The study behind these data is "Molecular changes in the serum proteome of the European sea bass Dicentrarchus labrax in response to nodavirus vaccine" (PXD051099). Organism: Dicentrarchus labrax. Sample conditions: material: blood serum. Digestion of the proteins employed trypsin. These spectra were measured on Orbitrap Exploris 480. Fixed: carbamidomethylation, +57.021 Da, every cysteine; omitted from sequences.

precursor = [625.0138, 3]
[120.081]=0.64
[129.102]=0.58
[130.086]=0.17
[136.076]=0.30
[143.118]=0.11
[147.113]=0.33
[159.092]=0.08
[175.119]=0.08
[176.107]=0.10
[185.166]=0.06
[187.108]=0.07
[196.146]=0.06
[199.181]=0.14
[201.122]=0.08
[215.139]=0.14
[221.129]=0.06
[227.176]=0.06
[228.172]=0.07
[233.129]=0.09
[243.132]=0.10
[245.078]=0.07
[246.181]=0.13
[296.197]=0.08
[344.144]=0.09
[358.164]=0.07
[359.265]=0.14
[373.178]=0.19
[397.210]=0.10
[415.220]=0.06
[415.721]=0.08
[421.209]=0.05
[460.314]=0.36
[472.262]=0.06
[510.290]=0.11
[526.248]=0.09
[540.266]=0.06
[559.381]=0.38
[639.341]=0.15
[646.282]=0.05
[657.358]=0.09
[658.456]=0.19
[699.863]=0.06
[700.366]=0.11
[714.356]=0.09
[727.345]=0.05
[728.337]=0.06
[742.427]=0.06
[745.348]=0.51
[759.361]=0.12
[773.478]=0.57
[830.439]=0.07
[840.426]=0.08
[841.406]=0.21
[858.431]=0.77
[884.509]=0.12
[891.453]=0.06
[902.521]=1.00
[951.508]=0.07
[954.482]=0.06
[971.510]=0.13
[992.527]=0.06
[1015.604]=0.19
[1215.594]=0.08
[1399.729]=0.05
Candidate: VKNSNSDLIEDVVTLVK
Confidence: 99%
Other candidates: none found
Mods: none
Elemental formula: C81H141N21O29
Calculated monoisotopic mass: 1872.0204 Da
Precursor mass error: -0.4 ppm
Intensity explained: 69%
Bonds covered: 11 of 16
From protein: MACPF domain-containing protein (A0A8C4EN75)
Taxon: Dicentrarchus labrax
Measured neutral mass: 1872.020 Da
Order not shown by the fragments: V1-K2, N3-D7
Peak annotations:
y1	147.113
y2	246.181
y3	359.265
y4	460.314
y5	559.381
y6	658.456
y7	773.478
y8	902.521
y9	1015.604
b2	228.172
b7	745.348
b7(2+)	373.178
b8	858.431
b9	971.510
b11	1215.594
y1-H2O	129.102
y1-NH3	130.086
y8-H2O	884.509
y12-NH3(2+)	657.358
b8-H2O	840.426
b8-NH3	841.406
b8-NH3(2+)	421.209
b9-NH3	954.482
a8	830.439
LI-CO internal	199.181
VT internal	201.122
TL internal	215.139
LI internal	227.176
IE internal	243.132
ED internal	245.078
EDV internal	344.144
IED internal	358.164
DVVT internal	415.220